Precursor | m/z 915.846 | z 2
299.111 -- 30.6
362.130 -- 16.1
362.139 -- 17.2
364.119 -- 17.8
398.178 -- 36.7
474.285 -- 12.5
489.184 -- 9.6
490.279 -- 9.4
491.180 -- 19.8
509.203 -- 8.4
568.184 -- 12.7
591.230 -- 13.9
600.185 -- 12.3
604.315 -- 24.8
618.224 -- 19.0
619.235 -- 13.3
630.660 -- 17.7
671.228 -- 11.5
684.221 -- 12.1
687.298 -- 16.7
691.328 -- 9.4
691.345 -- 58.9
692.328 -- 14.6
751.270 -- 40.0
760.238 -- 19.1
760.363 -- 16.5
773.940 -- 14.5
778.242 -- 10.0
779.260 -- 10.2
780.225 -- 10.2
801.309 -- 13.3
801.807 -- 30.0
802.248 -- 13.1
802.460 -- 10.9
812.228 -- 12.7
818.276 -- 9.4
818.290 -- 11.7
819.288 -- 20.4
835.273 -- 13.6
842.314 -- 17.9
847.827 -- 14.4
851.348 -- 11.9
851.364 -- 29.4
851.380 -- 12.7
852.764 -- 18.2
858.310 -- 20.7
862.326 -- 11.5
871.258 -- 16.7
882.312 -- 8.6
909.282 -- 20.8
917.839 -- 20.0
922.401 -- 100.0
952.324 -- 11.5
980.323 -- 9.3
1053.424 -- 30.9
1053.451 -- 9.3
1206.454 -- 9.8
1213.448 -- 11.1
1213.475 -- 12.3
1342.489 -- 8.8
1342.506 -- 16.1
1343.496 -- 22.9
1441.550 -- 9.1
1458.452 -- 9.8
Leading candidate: [+57.0215]-GDC[+57.0215]VEC[+57.0215]MAC[+57.0215]SDNTVR, 40%; else GD[+57.0215]C[+57.0215]VEC[+57.0215]MAC[+57.0215]SDNTVR, 35%; else something else, 25%
The doubt is over which residue is modified.
Neutral mass: 1829.677 Da
Marked peaks (best match):
489.184: b_4
604.315: y_5
618.224: b_5
691.345: y_6
760.238: b_6-18
778.242: b_6
801.309: y_13^2+
851.364: y_7
909.282: b_7
922.401: y_8
952.324: a_8
980.323: b_8
1053.451: y_9
1213.475: y_10
1342.506: y_11

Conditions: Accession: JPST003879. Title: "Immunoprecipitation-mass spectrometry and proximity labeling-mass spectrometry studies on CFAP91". Sample source (organism): Mus musculus. The proteins underwent trypsin digestion.